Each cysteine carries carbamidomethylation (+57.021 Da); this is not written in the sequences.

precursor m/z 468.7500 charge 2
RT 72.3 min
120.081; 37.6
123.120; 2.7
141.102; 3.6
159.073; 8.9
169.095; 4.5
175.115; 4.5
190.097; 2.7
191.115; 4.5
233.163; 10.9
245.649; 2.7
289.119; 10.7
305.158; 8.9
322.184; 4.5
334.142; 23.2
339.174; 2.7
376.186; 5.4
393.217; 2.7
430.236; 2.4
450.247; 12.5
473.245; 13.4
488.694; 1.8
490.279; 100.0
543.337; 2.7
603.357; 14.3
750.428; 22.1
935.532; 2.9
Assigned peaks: 322.184 (y2 +FR); 393.217 (y3 +A); 490.279 (y4 +P); 603.357 (y5 +I); 750.428 (y6 +F); 334.142 (b3 +DAF); 305.158 (y2-NH3); 473.245 (y4-NH3); 159.073 (a2); 141.102 (int(PA-CO)); 169.095 (int(PA)); 120.081 (imm. F)
Likeliest peptide: DAFIPAFR
Match confidence: 99%
Bond coverage: 5 of 7
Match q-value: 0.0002
Order taken from the database: D1-A2, F7-R8

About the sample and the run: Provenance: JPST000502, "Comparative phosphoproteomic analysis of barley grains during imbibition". Conditions of this sample: organism: Hordeum vulgare; strain: Golden Promise; material: embryo; extract: phosphopeptide enrichment (HAMMOC, titania). Enzyme used for proteolysis: trypsin. MS used: TripleTOF 5600.